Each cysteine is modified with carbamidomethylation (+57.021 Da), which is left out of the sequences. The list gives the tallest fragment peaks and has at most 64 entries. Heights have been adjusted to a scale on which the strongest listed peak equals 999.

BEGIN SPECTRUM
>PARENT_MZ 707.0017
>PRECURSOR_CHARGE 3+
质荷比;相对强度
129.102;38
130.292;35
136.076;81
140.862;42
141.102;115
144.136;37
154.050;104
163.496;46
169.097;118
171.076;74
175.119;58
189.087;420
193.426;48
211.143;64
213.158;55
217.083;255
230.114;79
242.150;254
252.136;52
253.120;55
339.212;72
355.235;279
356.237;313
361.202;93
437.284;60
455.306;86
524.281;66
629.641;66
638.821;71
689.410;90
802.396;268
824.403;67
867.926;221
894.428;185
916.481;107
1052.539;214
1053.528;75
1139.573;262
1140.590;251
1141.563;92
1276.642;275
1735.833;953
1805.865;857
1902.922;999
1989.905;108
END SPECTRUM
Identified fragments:
y1	175.119
y4	524.281
y6	802.396
y8	1052.539
y9	1139.573
y10	1276.642
y10^2	638.821
y13^2	824.403
y14^2	867.926
y15	1805.865
y16	1902.922
b2	217.083
y15-H2O^2	894.428
a2	189.087
int PA-CO	141.102
int PA	169.097
immonium Y	136.076
Sequences that fit:
1. SEPASEELHSHLFMSYVR [0.99]
Modifications: none
Formula: C93H139N25O30S
Mass error: -0.4 ppm
Share of listed intensity explained: 56%
From protein: N-terminal acetyltransferase B complex subunit MDM20 homolog (LOC113502879, A0A7E5WIA1)
Protein's organism: Trichoplusia ni
Order not shown by the fragments: S1-E2, E6-L8, H11-L12, F13-M14, S15-V17

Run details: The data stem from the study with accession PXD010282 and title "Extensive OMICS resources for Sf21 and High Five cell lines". Organisms in this study: Spodoptera frugiperda and Trichoplusia ni. The peptides result from digestion with trypsin. These are deconvoluted peaks, so an ion of higher charge, the precursor included, can appear at its 1+ m/z.